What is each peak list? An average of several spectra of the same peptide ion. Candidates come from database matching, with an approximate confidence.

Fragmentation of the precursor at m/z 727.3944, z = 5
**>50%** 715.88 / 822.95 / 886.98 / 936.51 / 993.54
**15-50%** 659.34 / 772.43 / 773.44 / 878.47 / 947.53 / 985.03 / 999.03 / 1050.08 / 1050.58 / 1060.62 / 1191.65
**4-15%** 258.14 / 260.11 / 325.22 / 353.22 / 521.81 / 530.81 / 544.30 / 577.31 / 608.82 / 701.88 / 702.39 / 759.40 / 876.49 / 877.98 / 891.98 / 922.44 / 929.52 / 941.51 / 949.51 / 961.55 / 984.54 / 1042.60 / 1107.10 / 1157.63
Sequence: VGTLPSHLAALMQTNINVQTLLTEAILTENRDR
Match confidence: confident
PTMs: none | Calculated mass: 3631.9356 Da | Explained intensity: 90% | Backbone bonds with an ion: 17 of 32 | Protein's organism: Escherichia coli
Ion assignments:
y15²⁺: 886.98
y17²⁺: 993.54
y14²⁺: 822.95
y12²⁺: 715.88
y16²⁺: 936.51
y11²⁺: 659.34
b11: 1060.62
y13²⁺: 772.43
y15-NH3²⁺: 878.47
b10: 947.53
y18²⁺ M+1: 1050.58
y17-NH3²⁺: 985.03
b12: 1191.65
y18²⁺: 1050.08
y15-H2O²⁺: 877.98
b11-H2O: 1042.60
y9²⁺: 544.30
y19²⁺: 1107.10
b9: 876.49
b3: 258.14
internal-PSHLAA: 577.31
y10²⁺: 608.82
y20²⁺: 1157.63
internal-MQ: 260.11
y17-H2O²⁺: 984.54
b11²⁺: 530.81
b10-H2O: 929.52
b14-H2O²⁺ M+1: 702.39
b4-H2O: 353.22
b14-H2O²⁺: 701.88
b11-H2O²⁺: 521.81

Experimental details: Sample species: Escherichia coli. Fragmentation: HCD.